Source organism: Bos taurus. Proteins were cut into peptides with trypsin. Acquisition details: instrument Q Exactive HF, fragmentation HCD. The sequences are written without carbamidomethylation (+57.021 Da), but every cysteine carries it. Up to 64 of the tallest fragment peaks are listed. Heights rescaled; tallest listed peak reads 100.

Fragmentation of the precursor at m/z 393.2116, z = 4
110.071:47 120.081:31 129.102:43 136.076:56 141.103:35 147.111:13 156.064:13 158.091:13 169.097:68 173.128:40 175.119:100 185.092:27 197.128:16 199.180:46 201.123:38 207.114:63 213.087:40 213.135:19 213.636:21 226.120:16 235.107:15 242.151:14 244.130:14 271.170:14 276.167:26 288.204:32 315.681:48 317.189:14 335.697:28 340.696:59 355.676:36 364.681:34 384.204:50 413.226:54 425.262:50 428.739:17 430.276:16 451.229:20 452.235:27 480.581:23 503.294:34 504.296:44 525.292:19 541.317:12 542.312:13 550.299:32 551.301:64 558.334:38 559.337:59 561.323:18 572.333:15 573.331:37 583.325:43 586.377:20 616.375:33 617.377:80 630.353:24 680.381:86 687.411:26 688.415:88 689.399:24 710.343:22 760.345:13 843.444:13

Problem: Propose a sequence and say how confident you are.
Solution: LQELDKYPGIHTR
Confidence in the match: very likely, 90%

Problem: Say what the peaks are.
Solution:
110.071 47 imm(H)
120.081 31 unknown
129.102 43 unknown
136.076 56 imm(Y)
141.103 35 unknown
147.111 13 unknown
156.064 13 unknown
158.091 13 y1-NH3
169.097 68 unknown
173.128 40 unknown
175.119 100 y1
185.092 27 unknown
197.128 16 unknown
199.180 46 unknown
201.123 38 unknown
207.114 63 y3++
213.087 40 unknown
213.135 19 unknown
213.636 21 unknown
226.120 16 unknown
235.107 15 unknown
242.151 14 b2
244.130 14 unknown
271.170 14 unknown
276.167 26 y2
288.204 32 unknown
315.681 48 unknown
317.189 14 unknown
335.697 28 unknown
340.696 59 y6++
355.676 36 unknown
364.681 34 unknown
384.204 50 unknown
413.226 54 y3
425.262 50 unknown
428.739 17 unknown
430.276 16 unknown
451.229 20 unknown
452.235 27 unknown
480.581 23 unknown
503.294 34 unknown
504.296 44 unknown
525.292 19 unknown
541.317 12 unknown
542.312 13 unknown
550.299 32 unknown
551.301 64 unknown
558.334 38 unknown
559.337 59 unknown
561.323 18 unknown
572.333 15 unknown
573.331 37 unknown
583.325 43 y5
586.377 20 unknown
616.375 33 unknown
617.377 80 unknown
630.353 24 unknown
680.381 86 y6
687.411 26 unknown
688.415 88 unknown
689.399 24 unknown
710.343 22 unknown
760.345 13 unknown
843.444 13 y7

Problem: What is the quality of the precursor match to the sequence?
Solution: The theoretical value, m/z 393.2150, yields a relative error of -8.8 ppm.

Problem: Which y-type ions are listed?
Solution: y1, y2, y3, y5, y6 and y7.